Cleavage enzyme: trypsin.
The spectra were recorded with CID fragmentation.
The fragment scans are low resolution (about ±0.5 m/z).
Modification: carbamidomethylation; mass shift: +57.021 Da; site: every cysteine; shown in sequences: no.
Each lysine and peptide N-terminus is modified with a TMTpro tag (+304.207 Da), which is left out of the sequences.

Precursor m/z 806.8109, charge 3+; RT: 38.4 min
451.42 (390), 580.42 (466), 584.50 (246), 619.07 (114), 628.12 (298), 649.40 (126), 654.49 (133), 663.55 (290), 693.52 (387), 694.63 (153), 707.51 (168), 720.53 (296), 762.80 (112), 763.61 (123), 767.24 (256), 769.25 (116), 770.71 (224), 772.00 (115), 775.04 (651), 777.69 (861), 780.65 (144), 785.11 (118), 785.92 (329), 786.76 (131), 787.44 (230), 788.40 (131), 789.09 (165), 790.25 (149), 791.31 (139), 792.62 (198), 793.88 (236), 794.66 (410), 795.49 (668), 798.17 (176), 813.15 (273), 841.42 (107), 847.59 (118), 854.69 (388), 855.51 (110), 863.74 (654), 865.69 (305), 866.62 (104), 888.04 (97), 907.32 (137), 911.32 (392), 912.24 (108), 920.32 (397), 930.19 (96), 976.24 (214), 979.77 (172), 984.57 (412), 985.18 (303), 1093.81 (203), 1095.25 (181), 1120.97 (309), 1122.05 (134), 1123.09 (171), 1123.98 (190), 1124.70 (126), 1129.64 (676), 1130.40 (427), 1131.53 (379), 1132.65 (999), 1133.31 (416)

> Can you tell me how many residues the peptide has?
The peptide has 14 residues.

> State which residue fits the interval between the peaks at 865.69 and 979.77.
The spacing of 114.08 matches asparagine (N), whose residue mass is 114.04.

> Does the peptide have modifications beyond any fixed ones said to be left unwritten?
No.

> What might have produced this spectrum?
{"EKTSLSANNATLEK": "high, 99%"}

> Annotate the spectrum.
b9^2 777.69, b11^2 863.74, y2 580.42, b13^2 984.57, y4 794.66, b12^2 920.32, y1 451.42, y3 693.52, y5 865.69, b6^2 628.12, b8^2 720.53, b7^2 663.55, b10^2 813.15, b5^2 584.50, y7 1093.81, y6 979.77, y3+i 694.63, b7-H2O^2 654.49, y5-H2O 847.59

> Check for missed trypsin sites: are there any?
1 skipped, after K2.

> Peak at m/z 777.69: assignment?
The peak at m/z 777.69 is the ion b9^2, which here means the first 9 residues (EKTSLSANN), charge 2+.

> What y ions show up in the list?
y1, y2, y3, y4, y5, y6 and y7.

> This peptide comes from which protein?
Hyaluronan mediated motility receptor (HMMR, O75330), residues 125 to 138.